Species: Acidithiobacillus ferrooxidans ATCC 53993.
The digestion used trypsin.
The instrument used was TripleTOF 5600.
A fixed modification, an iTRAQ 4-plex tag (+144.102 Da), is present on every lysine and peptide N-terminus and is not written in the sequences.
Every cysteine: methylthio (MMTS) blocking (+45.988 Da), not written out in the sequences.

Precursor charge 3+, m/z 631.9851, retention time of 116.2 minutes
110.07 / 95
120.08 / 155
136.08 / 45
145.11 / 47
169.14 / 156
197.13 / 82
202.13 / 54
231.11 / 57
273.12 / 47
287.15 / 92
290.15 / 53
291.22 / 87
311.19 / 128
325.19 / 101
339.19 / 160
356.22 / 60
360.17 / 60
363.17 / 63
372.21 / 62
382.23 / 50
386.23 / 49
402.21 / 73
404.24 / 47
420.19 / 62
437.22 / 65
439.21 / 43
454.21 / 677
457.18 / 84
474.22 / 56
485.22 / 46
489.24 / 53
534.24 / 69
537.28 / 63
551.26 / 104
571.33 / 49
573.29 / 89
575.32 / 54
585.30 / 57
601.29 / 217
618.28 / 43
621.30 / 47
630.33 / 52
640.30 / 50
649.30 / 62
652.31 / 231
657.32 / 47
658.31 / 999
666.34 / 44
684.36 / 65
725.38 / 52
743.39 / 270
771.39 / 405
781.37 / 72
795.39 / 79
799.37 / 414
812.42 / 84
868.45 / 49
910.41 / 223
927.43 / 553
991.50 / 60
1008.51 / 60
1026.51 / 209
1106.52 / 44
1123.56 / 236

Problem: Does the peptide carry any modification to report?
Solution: No, there is none to report.

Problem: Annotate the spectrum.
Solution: 437.22 [y3 +FRD], 551.26 [y4 +N], 652.31 [y5 +T], 799.37 [y6 +F], 927.43 [y7 +Q], 1026.51 [y8 +V], 1123.56 [y9 +P], 202.13 [b1 +G], 339.19 [b2 +H], 454.21 [b3 +D], 601.29 [b4 +F], 658.31 [b5 +G], 771.39 [b6 +L], 868.45 [b7 +P], 273.12 [y2-NH3], 420.19 [y3-NH3], 534.24 [y4-NH3], 781.37 [y6-H2O], 910.41 [y7-NH3], 1106.52 [y9-NH3], 640.30 [b5-H2O], 311.19 [a2], 573.29 [a4], 169.14 [int(PV-CO)], 197.13 [int(PV)], 325.19 [int(PVQ)], 457.18 [int(HDFG)], 110.07 [Imm-H], 120.08 [Imm-F], 145.11 [whole tag]

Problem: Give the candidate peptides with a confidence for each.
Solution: GHDFGLPVQFTNFRD
Reliability: confident, 99%
Also possible: none in contention

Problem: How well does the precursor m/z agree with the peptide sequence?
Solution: The calculated m/z is 631.9837, so the error is +2.3 ppm.